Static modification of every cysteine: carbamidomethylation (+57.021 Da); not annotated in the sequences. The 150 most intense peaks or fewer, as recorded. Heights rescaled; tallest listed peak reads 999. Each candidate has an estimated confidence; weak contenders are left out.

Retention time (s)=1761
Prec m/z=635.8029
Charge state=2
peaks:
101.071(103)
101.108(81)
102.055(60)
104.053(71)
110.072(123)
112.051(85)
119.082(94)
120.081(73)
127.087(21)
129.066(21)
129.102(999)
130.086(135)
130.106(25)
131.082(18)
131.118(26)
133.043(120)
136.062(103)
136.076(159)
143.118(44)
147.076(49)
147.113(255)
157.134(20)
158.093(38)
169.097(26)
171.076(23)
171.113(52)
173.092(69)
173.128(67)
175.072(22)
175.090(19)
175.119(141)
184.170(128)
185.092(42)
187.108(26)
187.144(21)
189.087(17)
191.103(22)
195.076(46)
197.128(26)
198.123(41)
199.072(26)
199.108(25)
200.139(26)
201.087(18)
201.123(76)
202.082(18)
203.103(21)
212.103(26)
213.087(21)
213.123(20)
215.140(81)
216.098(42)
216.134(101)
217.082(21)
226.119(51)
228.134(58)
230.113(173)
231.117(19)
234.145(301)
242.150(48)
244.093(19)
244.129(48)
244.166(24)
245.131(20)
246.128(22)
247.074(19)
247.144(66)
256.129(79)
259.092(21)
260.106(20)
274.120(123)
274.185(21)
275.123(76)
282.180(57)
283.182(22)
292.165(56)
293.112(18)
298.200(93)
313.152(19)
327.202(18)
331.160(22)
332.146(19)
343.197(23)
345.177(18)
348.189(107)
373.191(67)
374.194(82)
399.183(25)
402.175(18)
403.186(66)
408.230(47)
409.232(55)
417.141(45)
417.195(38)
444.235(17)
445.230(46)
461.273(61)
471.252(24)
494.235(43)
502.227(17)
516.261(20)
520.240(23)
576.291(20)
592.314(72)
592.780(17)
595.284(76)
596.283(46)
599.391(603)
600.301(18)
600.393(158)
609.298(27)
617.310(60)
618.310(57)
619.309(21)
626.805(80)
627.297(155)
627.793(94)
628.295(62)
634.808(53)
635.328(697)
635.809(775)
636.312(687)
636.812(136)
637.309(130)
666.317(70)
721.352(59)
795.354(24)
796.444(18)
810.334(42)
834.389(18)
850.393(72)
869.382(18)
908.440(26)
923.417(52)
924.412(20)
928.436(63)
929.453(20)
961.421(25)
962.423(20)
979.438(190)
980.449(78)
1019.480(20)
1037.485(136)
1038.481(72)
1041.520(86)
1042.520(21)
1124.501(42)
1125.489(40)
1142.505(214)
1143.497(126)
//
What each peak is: 101.108 a1, 102.055 immonium E, 104.053 immonium M, 129.102 y1-H2O, 130.086 y1-NH3, 130.106 y1-H2O isotope, 136.076 immonium Y, 147.113 y1, 216.134 y2-H2O, 234.145 y2, 292.165 b2, 331.160 y3-NH3, 348.189 y3, 417.195 y7-NH3^2, 461.273 y4, 592.314 y5, 626.805 precursor-H2O^2, 627.297 precursor-NH3^2, 627.793 precursor-NH3^2 isotope, 628.295 precursor-NH3^2 2nd isotope, 721.352 y6, 810.334 b6, 850.393 y7, 923.417 b7, 924.412 b7 isotope, 961.421 y8-H2O, 962.423 y8-H2O isotope, 979.438 y8, 980.449 y8 isotope, 1124.501 b9, 1125.489 y9-NH3, 1142.505 y9
What it could be:
1. KYEEEMLNSK, firm
Modifications: none | Formula: C54H87N13O20S | Error: +0.1 ppm | Explained intensity: 31% | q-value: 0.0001 | Protein: Eukaryotic translation initiation factor 5 (GL50803_0015538, A8B4T4) | Observed mass: 1269.591 Da | Stretches of unproven order: none

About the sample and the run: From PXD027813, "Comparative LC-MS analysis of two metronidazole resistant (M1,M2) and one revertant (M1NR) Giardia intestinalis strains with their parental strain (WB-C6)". Source organism: Giardia lamblia ATCC 50803. Sample conditions: material: trophozoite cells; medium: TYI-S-33; strain: WB-C6; genotype: parental, metronidazole sensitive. Proteolysis was carried out with trypsin. The mass spectrometer used was Q Exactive Plus, with HCD as the fragmentation method.